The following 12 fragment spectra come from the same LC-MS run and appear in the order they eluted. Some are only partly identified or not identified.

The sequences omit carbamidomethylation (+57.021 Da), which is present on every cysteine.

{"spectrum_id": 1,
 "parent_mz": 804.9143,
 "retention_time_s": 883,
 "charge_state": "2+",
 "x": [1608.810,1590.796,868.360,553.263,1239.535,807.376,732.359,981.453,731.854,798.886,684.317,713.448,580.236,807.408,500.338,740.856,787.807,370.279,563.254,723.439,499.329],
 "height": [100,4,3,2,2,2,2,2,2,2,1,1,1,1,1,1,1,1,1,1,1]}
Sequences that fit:
1. KIKEELGEENYEK (weak)
2. KIKEEIGEENYEK (weak)
These differ only by I and L, which have the same mass.
Ions assigned under the best match: 370.279 = b3 | 499.329 = b4 | 553.263 = y4 | 684.317 = y11^2 | 723.439 = b6-18 | 731.854 = b12^2 | 732.359 = y12-17^2 | 740.856 = y12^2 | 868.360 = y7 | 981.453 = y8 | 1239.535 = y10 | 1608.810 = prec

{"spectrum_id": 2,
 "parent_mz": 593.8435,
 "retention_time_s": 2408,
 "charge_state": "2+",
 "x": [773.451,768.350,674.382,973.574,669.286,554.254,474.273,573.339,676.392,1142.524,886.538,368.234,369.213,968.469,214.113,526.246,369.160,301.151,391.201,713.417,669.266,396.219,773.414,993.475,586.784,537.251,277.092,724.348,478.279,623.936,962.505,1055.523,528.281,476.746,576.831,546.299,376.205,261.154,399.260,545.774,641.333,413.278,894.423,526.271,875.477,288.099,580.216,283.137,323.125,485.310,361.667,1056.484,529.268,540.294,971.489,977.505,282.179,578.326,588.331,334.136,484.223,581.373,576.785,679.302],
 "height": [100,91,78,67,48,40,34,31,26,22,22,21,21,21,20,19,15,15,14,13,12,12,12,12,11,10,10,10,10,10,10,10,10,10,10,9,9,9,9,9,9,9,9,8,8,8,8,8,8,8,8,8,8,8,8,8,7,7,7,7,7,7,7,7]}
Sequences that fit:
1. VNSLVTVVNNK (very strong)
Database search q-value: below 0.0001; Taxon: Flavobacterium johnsoniae
Ions assigned: 261.154 = y2 | 283.137 = b3-18 | 301.151 = b3 | 396.219 = b4-18 | 399.260 = int. VTVV | 413.278 = int. LVTV | 474.273 = y4 | 478.279 = y9-18^2 | 573.339 = y5 | 674.382 = y6 | 713.417 = b7 | 773.451 = y7 | 886.538 = y8 | 973.574 = y9
Another precursor seems to contribute: MSSIVDYTDR (2+, m/z 593.77): 554.254 = y4 | 669.286 = y5 | 768.350 = y6 | 968.469 = y8

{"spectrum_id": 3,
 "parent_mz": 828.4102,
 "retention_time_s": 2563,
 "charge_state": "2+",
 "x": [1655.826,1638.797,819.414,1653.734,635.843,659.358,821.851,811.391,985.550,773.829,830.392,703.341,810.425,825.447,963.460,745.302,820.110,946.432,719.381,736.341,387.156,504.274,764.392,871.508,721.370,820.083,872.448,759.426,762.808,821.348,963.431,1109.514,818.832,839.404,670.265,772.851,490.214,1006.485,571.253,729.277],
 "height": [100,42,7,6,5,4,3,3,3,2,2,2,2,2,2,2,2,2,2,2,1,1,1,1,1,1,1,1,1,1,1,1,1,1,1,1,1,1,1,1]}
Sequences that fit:
1. QSGNHFNIVENQLR (strong)
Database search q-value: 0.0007; Taxon: Flavobacterium johnsoniae
Ions assigned: 659.358 = y5 | 764.392 = y13^2 | 819.414 = prec-18^2 | 871.508 = y7 | 985.550 = y8 | 1109.514 = b10-17 | 1655.826 = prec

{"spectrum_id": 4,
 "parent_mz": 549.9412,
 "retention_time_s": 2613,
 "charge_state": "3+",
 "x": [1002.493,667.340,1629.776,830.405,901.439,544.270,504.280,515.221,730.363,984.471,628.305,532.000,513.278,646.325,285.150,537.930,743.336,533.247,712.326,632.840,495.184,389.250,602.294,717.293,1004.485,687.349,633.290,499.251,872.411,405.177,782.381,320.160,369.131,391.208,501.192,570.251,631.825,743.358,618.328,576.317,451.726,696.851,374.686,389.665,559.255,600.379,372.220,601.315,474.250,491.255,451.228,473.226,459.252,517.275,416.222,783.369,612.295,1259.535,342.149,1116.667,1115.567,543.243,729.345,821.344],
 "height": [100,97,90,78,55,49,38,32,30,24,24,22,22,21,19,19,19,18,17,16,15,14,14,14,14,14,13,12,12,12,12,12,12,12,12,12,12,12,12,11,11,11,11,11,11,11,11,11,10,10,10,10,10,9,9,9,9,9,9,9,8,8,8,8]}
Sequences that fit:
1. QQEFLTAYYDKNK (very strong)
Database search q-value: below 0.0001; Taxon: Flavobacterium johnsoniae
Ions assigned: 372.220 = y3-17 | 389.250 = y3 | 405.177 = int. QEF | 451.228 = y7^2 | 451.726 = y7^2 iso1 | 504.280 = y4 | 515.221 = b4-18 | 544.270 = prec-17^3 | 618.328 = a5 | 628.305 = b5-18 | 631.825 = y10^2 | 646.325 = b5 | 667.340 = y5 | 687.349 = y11-18^2 | 729.345 = b6-18 | 830.405 = y6 | 901.439 = y7 | 984.471 = y8-18 | 1002.493 = y8 | 1115.567 = y9 | 1259.535 = b10

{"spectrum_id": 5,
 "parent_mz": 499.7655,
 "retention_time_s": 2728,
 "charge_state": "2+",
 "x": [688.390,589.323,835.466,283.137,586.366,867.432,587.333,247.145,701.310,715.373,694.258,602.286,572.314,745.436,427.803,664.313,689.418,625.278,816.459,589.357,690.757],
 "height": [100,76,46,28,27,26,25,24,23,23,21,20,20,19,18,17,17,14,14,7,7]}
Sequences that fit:
1. YFVEAIEK (strong)
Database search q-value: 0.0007; Taxon: Flavobacterium johnsoniae
Ions assigned: 589.323 = y5 | 688.390 = y6 | 835.466 = y7

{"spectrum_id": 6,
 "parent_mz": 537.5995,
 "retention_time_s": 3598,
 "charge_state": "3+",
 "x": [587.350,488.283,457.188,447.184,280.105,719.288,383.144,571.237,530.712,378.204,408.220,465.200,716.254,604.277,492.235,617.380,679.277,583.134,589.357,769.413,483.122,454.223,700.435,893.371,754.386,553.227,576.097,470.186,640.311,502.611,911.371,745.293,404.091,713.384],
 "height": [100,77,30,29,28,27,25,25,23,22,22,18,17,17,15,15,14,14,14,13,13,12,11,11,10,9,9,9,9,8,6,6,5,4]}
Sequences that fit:
1. SHNMTPDQIVEAIR (strong)
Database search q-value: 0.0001; Taxon: Flavobacterium johnsoniae
Ions assigned: 447.184 = b8-18^2 | 470.186 = b4 | 488.283 = y4 | 553.227 = b5-18 | 571.237 = b5 | 587.350 = y5 | 700.435 = y6 | 893.371 = b8-18 | 911.371 = b8

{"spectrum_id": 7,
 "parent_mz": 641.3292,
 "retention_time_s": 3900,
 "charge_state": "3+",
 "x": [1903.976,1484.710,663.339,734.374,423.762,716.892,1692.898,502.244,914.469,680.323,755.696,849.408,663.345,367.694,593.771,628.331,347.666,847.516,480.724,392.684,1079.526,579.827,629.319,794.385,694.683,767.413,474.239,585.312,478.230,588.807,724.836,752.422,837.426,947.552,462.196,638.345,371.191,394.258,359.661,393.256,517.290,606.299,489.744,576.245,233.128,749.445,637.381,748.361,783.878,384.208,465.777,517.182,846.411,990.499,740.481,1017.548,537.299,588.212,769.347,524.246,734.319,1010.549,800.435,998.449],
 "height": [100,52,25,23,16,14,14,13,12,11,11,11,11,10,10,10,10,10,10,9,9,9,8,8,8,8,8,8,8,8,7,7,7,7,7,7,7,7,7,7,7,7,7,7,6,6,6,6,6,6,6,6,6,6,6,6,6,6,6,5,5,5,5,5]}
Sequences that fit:
1. QPLVFEAFQQADGSTKR (strong)
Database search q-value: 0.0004
Ions assigned: 367.694 = y7^2 | 663.345 = y6 | 734.374 = y7 | 767.413 = b7-18 | 783.878 = y14-17^2 | 914.469 = b8-18 | 990.499 = y9 | 1484.710 = y13

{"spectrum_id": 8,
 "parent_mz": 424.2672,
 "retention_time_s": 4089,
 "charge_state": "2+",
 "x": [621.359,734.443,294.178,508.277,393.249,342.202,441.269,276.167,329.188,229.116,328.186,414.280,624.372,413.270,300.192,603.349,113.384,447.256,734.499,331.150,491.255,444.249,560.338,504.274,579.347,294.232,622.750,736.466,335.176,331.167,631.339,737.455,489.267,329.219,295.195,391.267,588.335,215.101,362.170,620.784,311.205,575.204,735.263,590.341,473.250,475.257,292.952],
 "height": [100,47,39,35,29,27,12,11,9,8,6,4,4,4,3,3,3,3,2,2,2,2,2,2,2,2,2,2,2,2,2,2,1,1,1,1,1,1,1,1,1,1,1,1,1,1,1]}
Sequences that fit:
1. IIIDVFK (very strong)
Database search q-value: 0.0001
Ions assigned: 215.101 = int. DV | 229.116 = int. ID | 294.178 = y2 | 328.186 = int. IDV | 342.202 = int. IID | 362.170 = int. DVF | 393.249 = y3 | 441.269 = int. IIDV | 475.257 = int. IDVF | 508.277 = y4 | 603.349 = y5-18 | 621.359 = y5 | 734.443 = y6

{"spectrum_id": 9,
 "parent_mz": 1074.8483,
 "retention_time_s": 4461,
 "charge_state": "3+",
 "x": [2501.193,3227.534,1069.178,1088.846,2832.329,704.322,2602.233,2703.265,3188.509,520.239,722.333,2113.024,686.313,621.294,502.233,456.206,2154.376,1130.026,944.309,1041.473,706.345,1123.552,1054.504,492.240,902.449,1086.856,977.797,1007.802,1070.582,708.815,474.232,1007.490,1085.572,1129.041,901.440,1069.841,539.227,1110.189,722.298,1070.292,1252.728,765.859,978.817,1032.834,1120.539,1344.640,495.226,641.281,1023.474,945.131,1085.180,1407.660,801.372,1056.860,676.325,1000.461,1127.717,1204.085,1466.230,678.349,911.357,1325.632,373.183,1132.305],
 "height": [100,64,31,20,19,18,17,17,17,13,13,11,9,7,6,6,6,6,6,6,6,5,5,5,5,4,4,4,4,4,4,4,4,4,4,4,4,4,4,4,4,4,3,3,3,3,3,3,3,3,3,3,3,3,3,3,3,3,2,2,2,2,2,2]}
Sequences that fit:
1. GFSVETTPFGSIENQVIMMKEEHAAEGQR (strong)
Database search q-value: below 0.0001; Taxon: Flavobacterium johnsoniae
Ions assigned: 373.183 = b4-18 | 502.233 = b5-18 | 520.239 = b5 | 621.294 = b6 | 704.322 = b7-18 | 708.815 = y12^2 | 722.333 = b7 | 801.372 = b8-18 | 977.797 = y26^3 | 1000.461 = y17^2 | 1023.474 = b10 | 1069.178 = prec-17^3 | 1120.539 = y20-17^2 | 1129.041 = y20^2 | 1407.660 = y25-18^2 | 1466.230 = y26^2 | 2113.024 = y18 | 2501.193 = y22 | 2602.233 = y23 | 2703.265 = y24 | 2832.329 = y25

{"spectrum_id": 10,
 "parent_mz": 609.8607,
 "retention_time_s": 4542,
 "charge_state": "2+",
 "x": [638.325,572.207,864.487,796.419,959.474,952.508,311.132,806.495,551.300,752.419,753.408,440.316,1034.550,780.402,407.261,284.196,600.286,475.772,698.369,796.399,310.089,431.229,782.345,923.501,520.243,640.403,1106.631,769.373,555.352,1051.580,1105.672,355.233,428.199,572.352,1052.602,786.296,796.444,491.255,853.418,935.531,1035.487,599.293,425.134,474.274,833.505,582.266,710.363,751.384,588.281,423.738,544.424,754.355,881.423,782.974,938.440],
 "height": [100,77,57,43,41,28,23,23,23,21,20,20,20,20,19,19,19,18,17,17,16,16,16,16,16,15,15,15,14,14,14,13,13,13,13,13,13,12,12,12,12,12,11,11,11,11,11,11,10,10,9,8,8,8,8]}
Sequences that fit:
1. IGIAIISSFAAR (strong)
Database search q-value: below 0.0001
Ions assigned: 284.196 = b3 | 355.233 = b4 | 638.325 = y6 | 864.487 = y8 | 935.531 = y9

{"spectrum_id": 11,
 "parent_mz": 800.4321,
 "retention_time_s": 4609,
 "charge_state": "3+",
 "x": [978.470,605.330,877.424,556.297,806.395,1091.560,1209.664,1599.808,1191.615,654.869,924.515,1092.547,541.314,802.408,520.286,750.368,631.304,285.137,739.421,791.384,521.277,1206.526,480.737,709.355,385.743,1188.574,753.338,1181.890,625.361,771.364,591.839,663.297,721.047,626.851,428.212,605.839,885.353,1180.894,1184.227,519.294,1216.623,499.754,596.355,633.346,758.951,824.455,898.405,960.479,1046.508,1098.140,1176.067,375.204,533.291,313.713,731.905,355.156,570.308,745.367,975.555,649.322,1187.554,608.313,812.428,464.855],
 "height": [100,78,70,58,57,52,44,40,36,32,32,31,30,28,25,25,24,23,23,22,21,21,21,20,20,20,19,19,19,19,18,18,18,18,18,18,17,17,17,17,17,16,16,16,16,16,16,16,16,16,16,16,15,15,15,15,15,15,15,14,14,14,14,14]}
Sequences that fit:
1. LRENINALDAVVITAGTLESGDK (strong)
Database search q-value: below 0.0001; Taxon: Flavobacterium johnsoniae
Ions assigned: 480.737 = y10-18^2 | 520.286 = b9^2 | 605.330 = b11^2 | 631.304 = y6-17 | 654.869 = b12^2 | 806.395 = y8 | 877.424 = y9 | 924.515 = b8 | 960.479 = y10-18 | 978.470 = y10 | 1091.560 = y11 | 1209.664 = b11

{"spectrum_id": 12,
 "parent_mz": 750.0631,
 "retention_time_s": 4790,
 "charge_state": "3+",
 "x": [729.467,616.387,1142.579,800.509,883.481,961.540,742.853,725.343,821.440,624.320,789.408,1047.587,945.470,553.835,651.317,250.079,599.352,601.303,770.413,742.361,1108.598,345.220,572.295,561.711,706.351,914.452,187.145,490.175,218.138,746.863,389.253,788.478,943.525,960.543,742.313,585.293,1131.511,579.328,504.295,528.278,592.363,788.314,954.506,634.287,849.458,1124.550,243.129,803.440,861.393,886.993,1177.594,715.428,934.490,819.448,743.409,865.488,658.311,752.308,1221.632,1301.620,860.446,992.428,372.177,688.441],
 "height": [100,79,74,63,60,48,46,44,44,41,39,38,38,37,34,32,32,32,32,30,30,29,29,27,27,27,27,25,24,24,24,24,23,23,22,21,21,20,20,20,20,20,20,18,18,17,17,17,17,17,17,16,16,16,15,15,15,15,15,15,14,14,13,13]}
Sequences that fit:
1. EIGKDINIEEFCALLNITR (weak)
2. EIGKDLNIEEFCALLNITR (weak)
These differ only by I and L, which have the same mass.
Ions assigned under the best match: 389.253 = y3 | 599.352 = y5-17 | 616.387 = y5 | 729.467 = y6 | 770.413 = b7 | 800.509 = y7 | 865.488 = b8-18 | 943.525 = y8-17 | 960.543 = y8 | 1124.550 = b10-17

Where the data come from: The sample derives from Flavobacterium johnsoniae. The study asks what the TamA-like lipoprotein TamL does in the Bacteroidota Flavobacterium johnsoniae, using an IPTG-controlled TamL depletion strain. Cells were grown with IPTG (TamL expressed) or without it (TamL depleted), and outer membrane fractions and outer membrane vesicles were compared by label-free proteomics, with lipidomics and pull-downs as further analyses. Conditions of this sample: medium: CYE medium. enzyme=trypsin. Instrument of acquisition: timsTOF Pro.